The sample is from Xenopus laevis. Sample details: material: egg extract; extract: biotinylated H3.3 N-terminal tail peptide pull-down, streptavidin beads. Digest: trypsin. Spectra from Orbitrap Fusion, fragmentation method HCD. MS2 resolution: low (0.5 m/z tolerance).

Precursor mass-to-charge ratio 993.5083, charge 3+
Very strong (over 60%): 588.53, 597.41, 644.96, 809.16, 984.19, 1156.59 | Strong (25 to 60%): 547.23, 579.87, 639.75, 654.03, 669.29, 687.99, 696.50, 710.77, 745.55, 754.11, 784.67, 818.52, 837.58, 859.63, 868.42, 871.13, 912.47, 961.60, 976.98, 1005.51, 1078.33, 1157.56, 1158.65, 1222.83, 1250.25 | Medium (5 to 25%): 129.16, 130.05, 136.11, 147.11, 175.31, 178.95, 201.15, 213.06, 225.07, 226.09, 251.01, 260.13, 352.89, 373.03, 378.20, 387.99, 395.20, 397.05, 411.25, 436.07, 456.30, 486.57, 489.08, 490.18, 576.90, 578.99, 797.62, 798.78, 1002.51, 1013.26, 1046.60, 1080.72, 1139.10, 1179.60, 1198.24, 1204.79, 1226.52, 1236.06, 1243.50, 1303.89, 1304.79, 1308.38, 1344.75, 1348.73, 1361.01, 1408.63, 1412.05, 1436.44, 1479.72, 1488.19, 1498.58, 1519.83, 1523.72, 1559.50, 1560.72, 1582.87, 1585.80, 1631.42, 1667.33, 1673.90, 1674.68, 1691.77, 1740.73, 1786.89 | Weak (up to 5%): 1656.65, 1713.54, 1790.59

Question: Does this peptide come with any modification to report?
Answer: Modifications to report: none.

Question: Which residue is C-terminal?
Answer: K (lysine).

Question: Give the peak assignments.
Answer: y1 +K 147.11 | y2 +I 260.13 | y3 +I 373.03 | y9 1156.59 | y9 2+ 578.99 | y10 +S 1243.50 | y11 +T 1344.75 | b6 669.29 | b7 +Q 797.62 | b9 +AH 1005.51 | b10 2+ +S 547.23 | b11 2+ +T 597.41 | b12 2+ +L 654.03 | b13 2+ +L 710.77 | b14 2+ +S 754.11 | b17 2+ +QTS 912.47 | b23 2+ 1303.89 | y1-H2O 129.16 | y1-NH3 130.05 | y10-NH3 1226.52 | b16-H2O 2+ 859.63 | b8 or b16 2+ 868.42 | Imm-Y 136.11 | y9 13C 1157.56

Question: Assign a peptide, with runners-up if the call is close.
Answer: LRGNEVQAHSTLLSQTSPYNDMYIIK
Confidence: confident, 99%